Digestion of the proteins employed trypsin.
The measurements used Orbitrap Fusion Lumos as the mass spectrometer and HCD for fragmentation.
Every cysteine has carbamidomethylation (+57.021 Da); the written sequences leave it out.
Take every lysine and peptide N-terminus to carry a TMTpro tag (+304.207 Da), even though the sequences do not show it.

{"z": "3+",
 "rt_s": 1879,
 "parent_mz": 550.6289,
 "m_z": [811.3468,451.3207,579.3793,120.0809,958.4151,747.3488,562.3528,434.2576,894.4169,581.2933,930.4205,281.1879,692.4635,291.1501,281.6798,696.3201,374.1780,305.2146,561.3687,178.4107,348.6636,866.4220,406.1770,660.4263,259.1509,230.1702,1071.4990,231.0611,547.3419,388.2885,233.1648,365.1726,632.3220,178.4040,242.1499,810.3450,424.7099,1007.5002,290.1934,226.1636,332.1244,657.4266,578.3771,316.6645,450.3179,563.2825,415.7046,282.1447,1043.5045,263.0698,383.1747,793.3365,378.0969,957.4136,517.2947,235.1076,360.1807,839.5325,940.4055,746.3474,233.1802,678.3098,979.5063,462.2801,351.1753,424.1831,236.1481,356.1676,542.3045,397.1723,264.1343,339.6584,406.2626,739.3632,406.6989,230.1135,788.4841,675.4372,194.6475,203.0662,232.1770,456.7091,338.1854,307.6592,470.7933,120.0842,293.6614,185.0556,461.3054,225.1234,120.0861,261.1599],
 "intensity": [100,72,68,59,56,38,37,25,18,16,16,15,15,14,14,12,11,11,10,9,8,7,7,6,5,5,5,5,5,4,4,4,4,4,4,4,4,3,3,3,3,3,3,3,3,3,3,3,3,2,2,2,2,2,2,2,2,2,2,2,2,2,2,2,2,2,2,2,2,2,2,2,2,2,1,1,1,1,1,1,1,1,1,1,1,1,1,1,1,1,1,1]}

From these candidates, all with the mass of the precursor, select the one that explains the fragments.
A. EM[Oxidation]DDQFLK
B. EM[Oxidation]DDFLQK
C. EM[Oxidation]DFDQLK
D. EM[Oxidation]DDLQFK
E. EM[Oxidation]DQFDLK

Final answer: B, EM[Oxidation]DDFLQK.

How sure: secure, 99%
Peak assignments:
  811.3468 b4
  451.3207 y1
  579.3793 y2
  120.0809 imm(F)
  958.4151 b5
  747.3488 b4-CH4SO
  562.3528 y2-NH3
  434.2576 b1
  894.4169 b5-CH4SO
  581.2933 b2
  930.4205 a5
  692.4635 y3
  281.6798 y2-NH3 2+
  696.3201 b3
  305.2146 cleaved tag
  561.3687 y2-H2O
  1071.4990 b6
  231.0611 int. DD
  233.1648 int. FL-CO
  632.3220 b3-CH4SO
  242.1499 int. LQ
  1007.5002 b6-CH4SO
  290.1934 y2 2+
  226.1636 y1 2+
  563.2825 b2-H2O
  1043.5045 a6
  263.0698 int. M[Oxidation]D
  793.3365 b4-H2O
  378.0969 int. M[Oxidation]DD
  517.2947 b2-CH4SO
  839.5325 y4
  940.4055 b5-H2O
  678.3098 b3-H2O
  406.2626 a1
  675.4372 y3-NH3
  203.0662 int. DD-CO
  261.1599 int. FL